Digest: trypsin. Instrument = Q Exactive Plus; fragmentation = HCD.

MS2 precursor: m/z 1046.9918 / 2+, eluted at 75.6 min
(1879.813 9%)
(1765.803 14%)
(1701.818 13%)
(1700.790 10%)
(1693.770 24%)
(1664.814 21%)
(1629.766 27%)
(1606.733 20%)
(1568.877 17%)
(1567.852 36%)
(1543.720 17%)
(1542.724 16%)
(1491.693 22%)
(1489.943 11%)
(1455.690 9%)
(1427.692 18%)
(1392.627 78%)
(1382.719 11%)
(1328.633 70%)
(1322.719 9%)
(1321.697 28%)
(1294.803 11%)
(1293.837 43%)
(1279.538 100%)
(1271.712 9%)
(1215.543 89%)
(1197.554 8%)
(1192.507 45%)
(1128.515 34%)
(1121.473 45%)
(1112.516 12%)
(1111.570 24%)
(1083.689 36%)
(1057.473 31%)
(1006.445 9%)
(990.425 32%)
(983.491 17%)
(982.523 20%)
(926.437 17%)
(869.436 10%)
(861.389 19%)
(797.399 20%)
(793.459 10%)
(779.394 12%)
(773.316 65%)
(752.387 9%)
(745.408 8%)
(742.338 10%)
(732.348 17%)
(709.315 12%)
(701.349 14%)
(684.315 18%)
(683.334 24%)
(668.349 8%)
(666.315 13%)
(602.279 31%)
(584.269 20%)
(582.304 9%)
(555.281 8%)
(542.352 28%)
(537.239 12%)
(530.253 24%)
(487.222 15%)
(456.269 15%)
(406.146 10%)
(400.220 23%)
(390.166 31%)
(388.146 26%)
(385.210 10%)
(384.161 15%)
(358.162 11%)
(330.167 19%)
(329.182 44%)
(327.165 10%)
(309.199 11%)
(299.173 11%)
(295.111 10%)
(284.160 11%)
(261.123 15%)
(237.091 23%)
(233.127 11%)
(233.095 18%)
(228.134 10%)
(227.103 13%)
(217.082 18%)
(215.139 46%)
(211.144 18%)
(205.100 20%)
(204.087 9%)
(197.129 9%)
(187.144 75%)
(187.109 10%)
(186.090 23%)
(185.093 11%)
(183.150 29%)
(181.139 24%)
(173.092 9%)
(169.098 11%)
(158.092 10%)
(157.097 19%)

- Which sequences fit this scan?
  TLNASDVLSAMEEM[+15.9949]EFQR[+6.0201], high, 99%

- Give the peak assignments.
  181.139 = y1, 187.144 = a2, 197.129 = b2-H2O, 215.139 = b2, 299.173 = int(LNA), 309.199 = y2, 329.182 = b3, 388.146 = int(NASD), 400.220 = b4, 456.269 = y3, 584.269 = b6-H2O, 602.279 = b6, 668.349 = y5-CH4SO, 683.334 = b7-H2O, 684.315 = b7-NH3, 701.349 = b7, 732.348 = y5, 797.399 = b8-NH3, 861.389 = y6, 926.437 = y7-CH4SO, 990.425 = y7, 1057.473 = y8-CH4SO, 1121.473 = y8, 1128.515 = y9-CH4SO, 1192.507 = y9, 1215.543 = b12-NH3, 1279.538 = y10, 1328.633 = y11-CH4SO, 1392.627 = y11, 1427.692 = y12-CH4SO, 1491.693 = y12, 1542.724 = y13-CH4SO, 1543.720 = y13-CH4SO M+1, 1606.733 = y13, 1629.766 = y14-CH4SO, 1693.770 = y14, 1700.790 = y15-CH4SO

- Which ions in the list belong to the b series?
  b2, b3, b4, b6 and b7.